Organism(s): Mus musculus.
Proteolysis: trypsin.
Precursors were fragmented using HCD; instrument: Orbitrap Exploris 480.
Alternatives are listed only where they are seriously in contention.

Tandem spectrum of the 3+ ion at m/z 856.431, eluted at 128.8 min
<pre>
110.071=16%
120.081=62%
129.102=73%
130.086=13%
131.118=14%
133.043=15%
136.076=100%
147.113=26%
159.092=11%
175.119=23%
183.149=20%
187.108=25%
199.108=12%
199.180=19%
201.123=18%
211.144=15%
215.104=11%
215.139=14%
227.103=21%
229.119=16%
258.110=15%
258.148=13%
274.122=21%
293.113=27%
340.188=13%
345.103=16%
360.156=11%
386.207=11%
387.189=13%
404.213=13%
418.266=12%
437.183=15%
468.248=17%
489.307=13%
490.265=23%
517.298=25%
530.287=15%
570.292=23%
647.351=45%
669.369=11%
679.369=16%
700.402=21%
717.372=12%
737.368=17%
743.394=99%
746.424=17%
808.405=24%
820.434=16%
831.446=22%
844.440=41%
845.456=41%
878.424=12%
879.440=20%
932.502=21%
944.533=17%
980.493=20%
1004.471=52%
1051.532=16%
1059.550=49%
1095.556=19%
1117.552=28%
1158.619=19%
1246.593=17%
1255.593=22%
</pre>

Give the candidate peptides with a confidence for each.
* DVKFPLMLDVYELC(+57.02)TPELQEK 0.99

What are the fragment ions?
[(120.081, "imm F"), (129.102, "y1-H2O"), (130.086, "y1-NH3"), (133.043, "imm C(cam)"), (136.076, "imm Y"), (147.113, "y1"), (183.149, "PL-CO internal"), (187.108, "a2"), (199.108, "TP internal"), (201.123, "LD-CO internal"), (211.144, "PL internal"), (215.104, "b2"), (227.103, "PE internal"), (229.119, "LD internal"), (258.110, "QE internal"), (258.148, "y2-H2O"), (274.122, "LC(+57.02) internal"), (293.113, "YE internal"), (340.188, "PEL internal"), (360.156, "MLD internal"), (386.207, "y3-H2O"), (387.189, "y3-NH3"), (404.213, "y3"), (468.248, "PELQ internal"), (490.265, "b4"), (517.298, "y4"), (530.287, "b9(2+)"), (570.292, "b5-NH3"), (700.402, "b6"), (743.394, "y6"), (831.446, "b7"), (844.440, "y7"), (944.533, "b8"), (1004.471, "y8"), (1059.550, "b9"), (1117.552, "y9"), (1158.619, "b10"), (1246.593, "y10")]

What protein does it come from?
Ubiquitin carboxyl-terminal hydrolase 14 (Usp14, Q9JMA1), residues 346 to 366.

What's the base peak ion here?
The peak at m/z 136.076 is assigned to imm Y, which represents the immonium ion of tyrosine.

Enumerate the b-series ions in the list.
b2, b4, b6, b7, b8, b9 and b10.